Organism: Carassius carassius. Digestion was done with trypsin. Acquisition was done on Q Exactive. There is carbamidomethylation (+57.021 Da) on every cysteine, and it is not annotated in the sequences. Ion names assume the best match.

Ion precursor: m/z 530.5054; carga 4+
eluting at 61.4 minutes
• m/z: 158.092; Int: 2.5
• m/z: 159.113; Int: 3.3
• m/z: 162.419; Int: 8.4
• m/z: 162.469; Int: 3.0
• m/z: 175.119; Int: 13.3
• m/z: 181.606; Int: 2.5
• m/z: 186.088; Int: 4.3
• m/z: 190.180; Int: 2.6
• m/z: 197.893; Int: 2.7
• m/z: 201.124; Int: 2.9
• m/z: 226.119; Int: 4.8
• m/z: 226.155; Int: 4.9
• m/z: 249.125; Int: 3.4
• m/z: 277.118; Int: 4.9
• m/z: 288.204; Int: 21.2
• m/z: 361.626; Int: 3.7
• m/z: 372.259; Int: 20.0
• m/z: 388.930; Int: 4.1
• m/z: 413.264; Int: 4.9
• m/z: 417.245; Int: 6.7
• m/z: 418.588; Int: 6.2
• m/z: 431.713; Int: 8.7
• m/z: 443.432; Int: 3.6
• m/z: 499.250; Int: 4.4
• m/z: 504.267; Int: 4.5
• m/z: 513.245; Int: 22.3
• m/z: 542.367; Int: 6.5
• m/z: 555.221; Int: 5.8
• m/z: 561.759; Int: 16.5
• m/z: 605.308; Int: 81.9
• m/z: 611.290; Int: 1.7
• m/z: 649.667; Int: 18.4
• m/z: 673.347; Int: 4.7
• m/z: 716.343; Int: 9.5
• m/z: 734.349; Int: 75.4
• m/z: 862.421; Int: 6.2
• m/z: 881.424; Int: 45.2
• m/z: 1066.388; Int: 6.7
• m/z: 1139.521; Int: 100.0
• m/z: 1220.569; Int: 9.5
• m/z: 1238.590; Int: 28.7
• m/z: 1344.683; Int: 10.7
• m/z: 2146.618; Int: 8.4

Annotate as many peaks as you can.
158.092 = y1-NH3+, 175.119 = y1+, 249.125 = FE-CO internal, 277.118 = FE internal, 288.204 = y2+, 417.245 = y3+, 431.713 = b8++, 504.267 = b4+, 513.245 = b9++, 561.759 = b10-NH3++, 605.308 = y5+, 611.290 = b11-NH3++, 716.343 = b7-NH3+, 734.349 = y6+, 862.421 = b8+, 881.424 = y7+, 1139.521 = b10+, 1220.569 = b11-H2O+, 1238.590 = b11+

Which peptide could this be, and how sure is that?
KTHHSAAEYNVFEGMELR
Estimated probability: 99%

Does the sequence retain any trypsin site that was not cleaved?
1 in total, after K1.

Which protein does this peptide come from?
Dihydropyrimidinase-related protein 3-like isoform X1 (LOC113038234, A0A6P6IUB4, Carassius auratus), residues 517 to 534; the same sequence is also encoded elsewhere (other genes: 1).

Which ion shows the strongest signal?
mz=1139.521; ion=b10+; description=the first 10 residues (KTHHSAAEYN), charge 1+

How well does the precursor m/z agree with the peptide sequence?
Calc. m/z 530.5061, error -1.3 ppm.